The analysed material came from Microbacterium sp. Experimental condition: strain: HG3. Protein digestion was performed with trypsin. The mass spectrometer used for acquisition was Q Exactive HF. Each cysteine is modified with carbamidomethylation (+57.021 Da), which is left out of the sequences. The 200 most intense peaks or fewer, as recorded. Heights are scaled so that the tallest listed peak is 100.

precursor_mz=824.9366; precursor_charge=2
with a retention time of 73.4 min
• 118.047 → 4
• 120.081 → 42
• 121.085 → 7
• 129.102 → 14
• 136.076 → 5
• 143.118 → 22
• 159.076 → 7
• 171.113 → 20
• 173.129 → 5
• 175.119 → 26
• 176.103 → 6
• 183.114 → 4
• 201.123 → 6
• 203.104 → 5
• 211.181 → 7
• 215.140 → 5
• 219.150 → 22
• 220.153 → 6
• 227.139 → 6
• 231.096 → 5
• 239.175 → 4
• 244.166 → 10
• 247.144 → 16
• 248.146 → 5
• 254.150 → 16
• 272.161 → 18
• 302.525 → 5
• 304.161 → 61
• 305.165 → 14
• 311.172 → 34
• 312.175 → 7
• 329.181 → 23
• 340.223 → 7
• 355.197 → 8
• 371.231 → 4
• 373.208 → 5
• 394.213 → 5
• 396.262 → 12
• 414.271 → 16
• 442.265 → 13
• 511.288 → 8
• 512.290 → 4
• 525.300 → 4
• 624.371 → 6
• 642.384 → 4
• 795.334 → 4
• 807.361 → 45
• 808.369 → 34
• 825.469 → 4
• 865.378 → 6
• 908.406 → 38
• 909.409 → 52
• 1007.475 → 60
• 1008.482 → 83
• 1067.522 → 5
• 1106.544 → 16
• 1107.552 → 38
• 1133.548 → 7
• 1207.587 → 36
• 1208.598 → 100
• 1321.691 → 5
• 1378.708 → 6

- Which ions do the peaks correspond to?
  120.081 imm(F), 121.085 imm(F) 13C, 143.118 a2, 159.076 TG internal, 171.113 b2, 173.129 TV-CO internal, 175.119 y1, 183.114 TV-H2O internal, 201.123 TV internal, 215.140 LT internal, 244.166 a3, 254.150 b3-H2O, 272.161 b3, 304.161 y2, 305.165 y2 13C, 311.172 b4-H2O, 312.175 b4-H2O 13C, 329.181 b4, 371.231 GITV internal, 373.208 TGIT internal, 414.271 a5, 442.265 b5, 525.300 b6-H2O, 624.371 b7-H2O, 642.384 b7, 807.361 y7, 808.369 y7 13C, 908.406 y8, 1007.475 y9, 1106.544 y10, 1207.587 y11

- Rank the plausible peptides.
  1) GLTGITVVTPSGFDER, probability 90%

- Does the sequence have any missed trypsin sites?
  The peptide contains none.

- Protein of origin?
  Peptidase S11 D-alanyl-D-alanine carboxypeptidase A N-terminal domain-containing protein (MLI01_23380, A0A4Y4BC15, Microbacterium maritypicum), residues 341 to 356; the same sequence is also encoded elsewhere (other genes: 3).

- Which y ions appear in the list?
  y1, y2, y7, y8, y9, y10 and y11.